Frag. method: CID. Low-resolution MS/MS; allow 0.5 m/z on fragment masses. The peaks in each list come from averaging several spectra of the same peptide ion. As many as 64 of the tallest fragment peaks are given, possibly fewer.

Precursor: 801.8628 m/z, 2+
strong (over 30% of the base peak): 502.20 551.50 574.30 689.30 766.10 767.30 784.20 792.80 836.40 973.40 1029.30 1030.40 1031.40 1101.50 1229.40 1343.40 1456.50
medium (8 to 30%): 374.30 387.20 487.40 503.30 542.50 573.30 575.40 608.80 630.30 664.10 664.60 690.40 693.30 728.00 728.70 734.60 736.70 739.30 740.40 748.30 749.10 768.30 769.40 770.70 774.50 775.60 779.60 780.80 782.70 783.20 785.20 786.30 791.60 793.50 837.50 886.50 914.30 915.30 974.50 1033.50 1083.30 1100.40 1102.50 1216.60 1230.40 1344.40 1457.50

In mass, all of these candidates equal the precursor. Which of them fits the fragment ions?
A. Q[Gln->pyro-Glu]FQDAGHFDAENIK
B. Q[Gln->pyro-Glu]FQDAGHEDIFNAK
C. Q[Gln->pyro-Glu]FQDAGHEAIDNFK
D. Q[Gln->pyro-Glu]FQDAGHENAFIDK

Q[Gln->pyro-Glu]FQDAGHFDAENIK, choice A. Series b and y, matched ions: 24 for A, 17 for B, 16 for C and 16 for D.

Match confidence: secure, 99%
Assignments:
374.30: y3
574.30: y5
689.30: y6
836.40: y7
973.40: y8
487.40: y8(2+)
1030.40: y9
1101.50: y10
551.50: y10(2+)
1216.60: y11
608.80: y11(2+)
387.20: b3
502.20: b4
573.30: b5
630.30: b6
767.30: b7
914.30: b8
1029.30: b9
1100.40: b10
1229.40: b11
1343.40: b12
1456.50: b13
728.70: b13(2+)
1083.30: b10-NH3
792.80: precursor-H2O(2+)
575.40: y5 isotope
690.40: y6 isotope
768.30: b7 isotope
837.50: y7 isotope
915.30: b8 isotope
974.50: y8 isotope
1031.40: y9 isotope
1102.50: y10 isotope
1230.40: b11 isotope
1344.40: b12 isotope
1457.50: b13 isotope